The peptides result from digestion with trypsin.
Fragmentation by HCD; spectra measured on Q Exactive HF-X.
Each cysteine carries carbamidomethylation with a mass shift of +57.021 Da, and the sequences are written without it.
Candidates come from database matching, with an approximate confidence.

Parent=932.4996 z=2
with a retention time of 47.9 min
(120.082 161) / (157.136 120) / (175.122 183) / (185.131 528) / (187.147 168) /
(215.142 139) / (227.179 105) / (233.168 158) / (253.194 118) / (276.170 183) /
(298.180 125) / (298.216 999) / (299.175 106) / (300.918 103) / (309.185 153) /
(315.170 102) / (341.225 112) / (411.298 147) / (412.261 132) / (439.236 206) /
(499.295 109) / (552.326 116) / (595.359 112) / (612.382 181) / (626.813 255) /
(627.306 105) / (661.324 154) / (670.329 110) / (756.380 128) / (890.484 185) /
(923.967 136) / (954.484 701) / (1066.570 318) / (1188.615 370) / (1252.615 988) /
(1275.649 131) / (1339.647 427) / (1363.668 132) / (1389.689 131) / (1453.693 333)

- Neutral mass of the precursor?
  1862.985 Da, where the mass equals 2 times (m/z − 1.00728).

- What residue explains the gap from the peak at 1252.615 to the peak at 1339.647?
  The step is 87.032; serine (S) has residue mass 87.032 and matches it.

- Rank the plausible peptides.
  ALILNSPSNPTGM(+15.99)IYTR
ID confidence: 99%

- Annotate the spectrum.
  298.216 = b3+, 1252.615 = y11+, 954.484 = y8+, 185.131 = b2+, 1339.647 = y12+, 1188.615 = y11-CH4SO+, 1453.693 = y13+, 626.813 = y11++, 439.236 = y3+, 890.484 = y8-CH4SO+, 175.122 = y1+, 276.170 = y2+, 612.382 = b6+, 661.324 = y12-H2O++, 411.298 = b4+, 1275.649 = y12-CH4SO+, 1389.689 = y13-CH4SO+, 756.380 = y6+, 157.136 = a2+, 552.326 = y4+, 341.225 = int(ILN), 595.359 = b6-NH3+, 670.329 = y12++, 227.179 = int(LI), 315.170 = int(LNS)